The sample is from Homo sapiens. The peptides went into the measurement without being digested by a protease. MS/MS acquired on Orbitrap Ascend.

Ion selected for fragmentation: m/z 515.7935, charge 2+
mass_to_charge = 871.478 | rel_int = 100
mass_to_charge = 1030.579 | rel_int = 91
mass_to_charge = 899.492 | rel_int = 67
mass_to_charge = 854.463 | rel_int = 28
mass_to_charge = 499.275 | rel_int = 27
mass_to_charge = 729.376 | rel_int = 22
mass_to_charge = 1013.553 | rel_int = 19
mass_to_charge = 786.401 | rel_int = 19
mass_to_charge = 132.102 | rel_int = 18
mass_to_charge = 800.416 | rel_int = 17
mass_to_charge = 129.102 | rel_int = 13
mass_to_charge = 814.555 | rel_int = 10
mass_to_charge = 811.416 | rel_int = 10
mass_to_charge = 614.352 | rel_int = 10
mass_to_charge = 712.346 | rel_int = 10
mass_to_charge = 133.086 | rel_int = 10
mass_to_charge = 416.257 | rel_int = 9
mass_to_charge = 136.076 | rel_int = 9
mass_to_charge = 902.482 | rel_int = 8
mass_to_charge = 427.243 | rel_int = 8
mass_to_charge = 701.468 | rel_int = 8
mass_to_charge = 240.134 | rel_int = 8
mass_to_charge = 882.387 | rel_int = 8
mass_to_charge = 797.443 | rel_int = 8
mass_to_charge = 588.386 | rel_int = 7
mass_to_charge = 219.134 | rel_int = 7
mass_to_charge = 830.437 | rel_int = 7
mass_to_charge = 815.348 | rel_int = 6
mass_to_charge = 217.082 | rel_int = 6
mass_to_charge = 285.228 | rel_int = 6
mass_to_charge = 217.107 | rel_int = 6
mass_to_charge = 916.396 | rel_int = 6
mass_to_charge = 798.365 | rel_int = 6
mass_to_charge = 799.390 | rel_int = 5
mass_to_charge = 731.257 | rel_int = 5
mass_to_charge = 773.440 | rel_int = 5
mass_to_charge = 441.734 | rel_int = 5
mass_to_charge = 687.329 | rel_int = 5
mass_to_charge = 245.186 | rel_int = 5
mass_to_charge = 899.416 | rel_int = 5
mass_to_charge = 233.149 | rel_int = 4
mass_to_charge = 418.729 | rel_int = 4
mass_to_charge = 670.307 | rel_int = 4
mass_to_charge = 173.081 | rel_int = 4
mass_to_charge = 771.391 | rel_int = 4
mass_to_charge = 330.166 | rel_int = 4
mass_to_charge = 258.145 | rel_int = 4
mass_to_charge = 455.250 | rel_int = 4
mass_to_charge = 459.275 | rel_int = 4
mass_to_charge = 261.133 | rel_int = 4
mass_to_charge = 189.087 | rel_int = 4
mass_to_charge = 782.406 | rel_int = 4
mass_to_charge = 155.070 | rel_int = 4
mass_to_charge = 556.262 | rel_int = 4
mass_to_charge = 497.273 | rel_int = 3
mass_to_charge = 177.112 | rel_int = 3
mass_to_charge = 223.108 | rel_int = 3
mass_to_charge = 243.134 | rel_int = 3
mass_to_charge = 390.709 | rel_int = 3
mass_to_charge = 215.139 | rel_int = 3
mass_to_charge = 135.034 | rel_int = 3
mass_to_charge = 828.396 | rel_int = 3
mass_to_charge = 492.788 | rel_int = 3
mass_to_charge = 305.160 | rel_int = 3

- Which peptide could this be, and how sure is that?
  {"KEKEVDGLL": "99%"}

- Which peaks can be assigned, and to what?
  132.10 (y1) | 240.13 (b2-H2O) | 245.19 (y2) | 258.15 (b2) | 441.73 (b8-NH3²⁺) | 497.27 (b4-H2O) | 614.35 (b5) | 712.35 (b6-NH3) | 729.38 (b6) | 773.44 (y7) | 786.40 (b7) | 899.49 (b8) | 902.48 (y8) | 1030.58 (prec)

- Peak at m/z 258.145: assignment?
  The signal at m/z 258.145 is annotated b2: the first 2 residues (KE), charge 1+.

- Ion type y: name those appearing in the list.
  y1, y2, y7 and y8.

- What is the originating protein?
  Ataxin-2-like protein (ATXN2L, Q8WWM7), residues 579 to 587.